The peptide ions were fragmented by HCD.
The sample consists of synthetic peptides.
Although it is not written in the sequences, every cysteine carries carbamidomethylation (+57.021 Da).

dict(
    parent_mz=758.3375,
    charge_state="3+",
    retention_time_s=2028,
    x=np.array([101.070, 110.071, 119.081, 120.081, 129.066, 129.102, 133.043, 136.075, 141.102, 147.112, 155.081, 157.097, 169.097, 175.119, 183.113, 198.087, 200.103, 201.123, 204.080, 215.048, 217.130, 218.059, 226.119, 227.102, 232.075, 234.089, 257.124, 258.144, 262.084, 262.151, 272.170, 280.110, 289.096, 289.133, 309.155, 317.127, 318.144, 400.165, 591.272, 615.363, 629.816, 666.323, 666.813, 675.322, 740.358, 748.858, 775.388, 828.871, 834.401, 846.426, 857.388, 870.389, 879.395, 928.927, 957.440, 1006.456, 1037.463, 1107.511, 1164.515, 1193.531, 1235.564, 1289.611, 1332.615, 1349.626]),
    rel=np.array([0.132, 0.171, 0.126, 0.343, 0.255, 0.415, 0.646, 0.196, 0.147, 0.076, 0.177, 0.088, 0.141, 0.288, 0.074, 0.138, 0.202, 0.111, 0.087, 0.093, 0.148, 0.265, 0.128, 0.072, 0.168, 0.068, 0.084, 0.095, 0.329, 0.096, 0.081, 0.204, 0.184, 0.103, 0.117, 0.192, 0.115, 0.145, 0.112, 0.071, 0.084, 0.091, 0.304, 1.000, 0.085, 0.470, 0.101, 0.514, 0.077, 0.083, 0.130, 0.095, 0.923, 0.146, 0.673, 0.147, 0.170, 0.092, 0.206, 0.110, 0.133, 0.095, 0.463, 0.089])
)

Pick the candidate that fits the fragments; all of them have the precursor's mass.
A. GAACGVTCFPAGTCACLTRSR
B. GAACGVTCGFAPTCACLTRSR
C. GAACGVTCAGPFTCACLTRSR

Answer: A, GAACGVTCFPAGTCACLTRSR. How many b and y ions match? 13 for A, 10 for B and 10 for C.

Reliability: high
Fragment assignments: 675.32 (y12++), 879.40 (y15++), 957.44 (y17++), 133.04 (imm(C(cam))), 828.87 (y14++), 748.86 (y13++), 1332.62 (y12-NH3+), 129.10 (int(GV-CO)), 120.08 (imm(F)), 262.08 (int(TC)), 666.81 (y12-NH3++), 175.12 (y1+), 218.06 (int(CG)), 129.07 (b2+), 1164.52 (y10-NH3+), 200.10 (b3+), 317.13 (int(CGV)), 289.10 (int(ACG)), 1037.46 (y18++), 232.08 (int(AC)), 141.10 (int(PA-CO)), 1006.46 (y8-NH3+), 928.93 (y16++), 169.10 (int(PA)), 1235.56 (y11-NH3+), 101.07 (a2+), 226.12 (int(PAG)), 591.27 (y10++), 201.12 (int(VT)), 775.39 (y6-NH3+), 262.15 (y2+), 870.39 (y15-H2O++), 258.14 (int(GVT)), 1107.51 (y9-NH3+), 666.32 (y12-H2O++), 1349.63 (y12+), 157.10 (int(GV)), 204.08 (int(AC-CO)), 846.43 (y7-NH3+), 183.11 (int(VT-H2O)), 615.36 (y5-NH3+), 234.09 (int(TC-CO))